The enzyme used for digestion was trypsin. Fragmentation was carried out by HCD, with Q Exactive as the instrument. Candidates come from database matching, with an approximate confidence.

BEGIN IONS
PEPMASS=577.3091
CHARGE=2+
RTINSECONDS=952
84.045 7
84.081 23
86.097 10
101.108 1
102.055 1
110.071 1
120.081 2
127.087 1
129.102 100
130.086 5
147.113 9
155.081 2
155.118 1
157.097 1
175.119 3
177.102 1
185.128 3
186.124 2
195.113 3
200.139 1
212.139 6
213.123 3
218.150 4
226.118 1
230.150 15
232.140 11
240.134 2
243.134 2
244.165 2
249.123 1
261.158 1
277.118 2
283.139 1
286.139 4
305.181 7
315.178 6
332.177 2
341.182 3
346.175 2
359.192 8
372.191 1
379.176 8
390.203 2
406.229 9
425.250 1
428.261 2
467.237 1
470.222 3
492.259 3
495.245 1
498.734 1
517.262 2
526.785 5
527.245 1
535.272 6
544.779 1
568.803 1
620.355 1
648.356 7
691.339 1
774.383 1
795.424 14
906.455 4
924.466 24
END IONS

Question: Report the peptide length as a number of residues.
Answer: It has 10 residues.

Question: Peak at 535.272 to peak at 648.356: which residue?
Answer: That is a gap of 113.084, so it matches leucine or isoleucine (L/I) (residue mass 113.084).

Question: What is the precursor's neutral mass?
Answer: 1152.604 Da, i.e. (m/z − 1.00728) × 2.

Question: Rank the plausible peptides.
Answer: TKEFLETSAK
Conf.: almost certain
Alternative assignments: none

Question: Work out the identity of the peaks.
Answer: 84.045 -> imm. E-H2O, 84.081 -> imm. K-NH3, 86.097 -> imm. L/I, 101.108 -> imm. K, 102.055 -> imm. E, 120.081 -> imm. F, 129.102 -> y1-H2O, 130.086 -> y1-NH3, 147.113 -> y1, 200.139 -> y2-H2O, 212.139 -> b2-H2O, 213.123 -> b2-NH3, 218.150 -> y2, 230.150 -> b2, 305.181 -> y3, 341.182 -> b3-H2O, 359.192 -> b3, 372.191 -> internal EFL-H2O, 390.203 -> internal EFL, 406.229 -> y4, 495.245 -> b9-H2O++, 517.262 -> y5-H2O, 526.785 -> y9++, 535.272 -> y5, 648.356 -> y6, 795.424 -> y7, 906.455 -> y8-H2O, 924.466 -> y8

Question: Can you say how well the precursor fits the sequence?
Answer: m/z calculated: 577.3086. Resulting error: +0.9 ppm.

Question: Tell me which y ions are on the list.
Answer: y1, y2, y3, y4, y5, y6, y7, y8 and y9.

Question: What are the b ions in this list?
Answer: b2 and b3.

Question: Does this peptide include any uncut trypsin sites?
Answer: Uncut after K2; total 1.